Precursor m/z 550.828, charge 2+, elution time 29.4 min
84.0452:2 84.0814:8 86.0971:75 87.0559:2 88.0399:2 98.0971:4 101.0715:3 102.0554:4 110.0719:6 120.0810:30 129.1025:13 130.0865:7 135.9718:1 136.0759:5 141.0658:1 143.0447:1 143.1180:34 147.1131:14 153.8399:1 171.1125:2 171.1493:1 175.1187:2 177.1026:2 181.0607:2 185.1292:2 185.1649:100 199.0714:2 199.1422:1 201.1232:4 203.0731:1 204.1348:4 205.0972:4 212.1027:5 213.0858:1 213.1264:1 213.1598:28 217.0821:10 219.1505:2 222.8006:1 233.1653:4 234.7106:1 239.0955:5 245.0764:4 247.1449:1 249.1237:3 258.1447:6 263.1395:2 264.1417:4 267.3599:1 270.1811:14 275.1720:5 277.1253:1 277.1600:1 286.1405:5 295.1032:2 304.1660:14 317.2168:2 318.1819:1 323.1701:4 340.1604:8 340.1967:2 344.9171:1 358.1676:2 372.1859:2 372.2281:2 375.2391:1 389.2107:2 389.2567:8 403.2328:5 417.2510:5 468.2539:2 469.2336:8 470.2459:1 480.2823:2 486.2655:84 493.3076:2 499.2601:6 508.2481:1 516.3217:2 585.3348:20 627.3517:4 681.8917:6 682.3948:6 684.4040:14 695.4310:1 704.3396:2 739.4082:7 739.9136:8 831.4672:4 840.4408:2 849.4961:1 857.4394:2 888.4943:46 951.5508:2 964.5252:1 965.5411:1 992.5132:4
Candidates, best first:
1) VIGFVVPNQK	very strong, 99%
PTMs: none
Molecular formula: C52H85N13O13
Calculated monoisotopic mass: 1099.6390 Da
Explained intensity: 77%
Bonds covered: 8 of 9
Organism: Homo sapiens
Precursor neutral mass: 1099.641 Da
Explained peaks: 84.0452 (Imm-Q-NH3), 84.0814 (Imm-K-NH3), 86.0971 (Imm-L/I), 87.0559 (Imm-N), 101.0715 (Imm-Q), 120.0810 (Imm-F), 129.1025 (y1-H2O), 130.0865 (y1-NH3), 143.1180 (internal-IG-CO), 147.1131 (y1), 171.1125 (internal-IG), 171.1493 (internal-VV-CO), 177.1026 (internal-GF-CO), 185.1649 (a2), 199.1422 (internal-VV), 205.0972 (internal-GF), 212.1027 (internal-PN), 213.1598 (b2), 219.1505 (internal-FV-CO), 247.1449 (internal-FV), 258.1447 (y2-NH3), 270.1811 (b3), 275.1720 (y2), 304.1660 (internal-GFV), 318.1819 (internal-IGF), 340.1604 (internal-PNQ), 372.1859 (y3-NH3), 389.2107 (y3), 389.2567 (a4), 403.2328 (internal-GFVV), 417.2510 (b4), 468.2539 (y4-H2O), 486.2655 (y4), 516.3217 (b5), 585.3348 (y5), 684.4040 (y6), 831.4672 (y7), 888.4943 (y8)

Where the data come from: Sample organism: Homo sapiens. Deep proteome profiling of two hepatocellular carcinoma cell lines, Hep3B and MHCC97H, for the Chinese Human Proteome Project covering chromosomes 1, 8 and 20. Each cell line lysate was digested and separated into 24 fractions, and each was analysed in two technical replicates. The sample: run type: fraction series; strain: Hep3B; material: cells; health: hepatocellular carcinoma; method: Q Exactive, data-dependent LC-MS/MS; fraction: fraction 18. Method used for fragmentation: HCD.